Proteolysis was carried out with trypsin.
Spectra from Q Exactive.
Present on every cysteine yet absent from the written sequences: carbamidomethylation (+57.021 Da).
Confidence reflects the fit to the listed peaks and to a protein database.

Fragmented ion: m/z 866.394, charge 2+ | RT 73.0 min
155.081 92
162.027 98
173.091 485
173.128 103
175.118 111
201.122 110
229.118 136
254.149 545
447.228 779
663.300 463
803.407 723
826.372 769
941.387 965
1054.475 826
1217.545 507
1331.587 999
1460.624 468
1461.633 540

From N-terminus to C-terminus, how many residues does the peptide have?
It has 16 residues.

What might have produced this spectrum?
ATVEGGYLDYTDGQSR, near certain

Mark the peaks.
155.08 [b2-H2O]; 173.09 [b2]; 173.13 [int(TV-CO)]; 175.12 [y1]; 201.12 [int(TV)]; 229.12 [int(VE)]; 254.15 [b3-H2O]; 447.23 [y4]; 663.30 [y6]; 826.37 [y7]; 941.39 [y8]; 1054.48 [y9]; 1217.55 [y10]; 1331.59 [y12]; 1460.62 [y13]; 1461.63 [y13 13C]

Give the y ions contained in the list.
y1, y4, y6, y7, y8, y9, y10, y12 and y13.

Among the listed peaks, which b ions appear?
b2.

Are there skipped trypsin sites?
Zero missed sites.

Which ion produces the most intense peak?
m/z 1331.587 is identified as y12, representing the last 12 residues (GGYLDYTDGQSR), charge 1+.